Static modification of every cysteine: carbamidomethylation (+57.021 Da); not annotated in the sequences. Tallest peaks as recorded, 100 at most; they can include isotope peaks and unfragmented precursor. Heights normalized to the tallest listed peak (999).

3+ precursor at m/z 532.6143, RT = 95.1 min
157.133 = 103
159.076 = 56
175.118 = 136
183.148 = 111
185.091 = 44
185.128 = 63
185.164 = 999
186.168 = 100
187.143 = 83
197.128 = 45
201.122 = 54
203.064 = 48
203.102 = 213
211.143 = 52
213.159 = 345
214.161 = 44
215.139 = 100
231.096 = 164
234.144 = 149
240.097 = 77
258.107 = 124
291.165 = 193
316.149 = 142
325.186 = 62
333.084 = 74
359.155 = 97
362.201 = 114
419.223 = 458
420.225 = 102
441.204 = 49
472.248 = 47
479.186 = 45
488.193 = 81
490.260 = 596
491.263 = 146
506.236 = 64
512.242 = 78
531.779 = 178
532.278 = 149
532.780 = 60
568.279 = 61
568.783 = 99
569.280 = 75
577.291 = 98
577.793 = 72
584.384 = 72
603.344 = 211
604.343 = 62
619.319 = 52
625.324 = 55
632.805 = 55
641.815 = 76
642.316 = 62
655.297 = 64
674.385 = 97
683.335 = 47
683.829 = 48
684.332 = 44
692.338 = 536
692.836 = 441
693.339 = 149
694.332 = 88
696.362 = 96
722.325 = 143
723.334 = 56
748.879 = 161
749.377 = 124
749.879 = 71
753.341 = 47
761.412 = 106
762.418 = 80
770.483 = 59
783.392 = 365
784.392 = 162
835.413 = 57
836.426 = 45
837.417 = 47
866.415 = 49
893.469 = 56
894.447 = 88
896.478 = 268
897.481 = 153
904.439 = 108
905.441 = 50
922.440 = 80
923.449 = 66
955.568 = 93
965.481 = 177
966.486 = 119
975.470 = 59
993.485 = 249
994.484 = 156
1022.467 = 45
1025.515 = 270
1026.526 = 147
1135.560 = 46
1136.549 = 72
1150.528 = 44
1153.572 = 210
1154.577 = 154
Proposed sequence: VLTEQELSALAGAGSK and a sodium ion in place of a proton (+21.982 Da), position not fixed by the fragments (fairly high)
Neutral mass: 1594.821 Da
Assignments: 157.133 -> AL-CO internal, 159.076 -> SA internal, 185.128 -> AL internal, 185.164 -> a2, 186.168 -> a2 M+1, 187.143 -> LT-CO internal, 197.128 -> LT-H2O internal, 201.122 -> LS internal, 203.102 -> TE-CO internal, 213.159 -> b2, 214.161 -> b2 M+1, 215.139 -> LT internal, 231.096 -> TE internal, 234.144 -> y2, 240.097 -> EQ-H2O internal, 258.107 -> EQ internal, 291.165 -> y3, 359.155 -> TEQ internal, 362.201 -> y4, 419.223 -> y5, 420.225 -> y5 M+1, 472.248 -> y6-H2O, 490.260 -> y6, 491.263 -> y6 M+1, 568.279 -> y12-H2O^2, 568.783 -> y12-NH3^2, 569.280 -> y12-NH3^2 M+1, 577.291 -> y12^2, 577.793 -> y12^2 M+1, 603.344 -> y7, 604.343 -> y7 M+1, 632.805 -> y13-H2O^2, 641.815 -> y13^2, 642.316 -> y13^2 M+1, 674.385 -> y8, 683.335 -> y14-H2O^2, 683.829 -> y14-NH3^2, 684.332 -> y14-NH3^2 M+1, 692.338 -> y14^2, 692.836 -> y14^2 M+1, 693.339 -> y14^2 M+2, 694.332 -> a6, 722.325 -> b6, 723.334 -> b6 M+1, 748.879 -> y15^2, 749.377 -> y15^2 M+1, 749.879 -> y15^2 M+2, 761.412 -> y9, 762.418 -> y9 M+1, 835.413 -> b7, 894.447 -> a8, 904.439 -> b8-H2O, 905.441 -> b8-H2O M+1, 922.440 -> b8, 923.449 -> b8 M+1, 965.481 -> a9, 966.486 -> a9 M+1, 975.470 -> b9-H2O, 993.485 -> b9, 994.484 -> b9 M+1, 1025.515 -> y11, 1026.526 -> y11 M+1, 1135.560 -> y12-H2O, 1136.549 -> y12-NH3, 1153.572 -> y12, 1154.577 -> y12 M+1

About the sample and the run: The sample was digested using trypsin. The mass spectrometer used was Q Exactive, with HCD as the fragmentation method.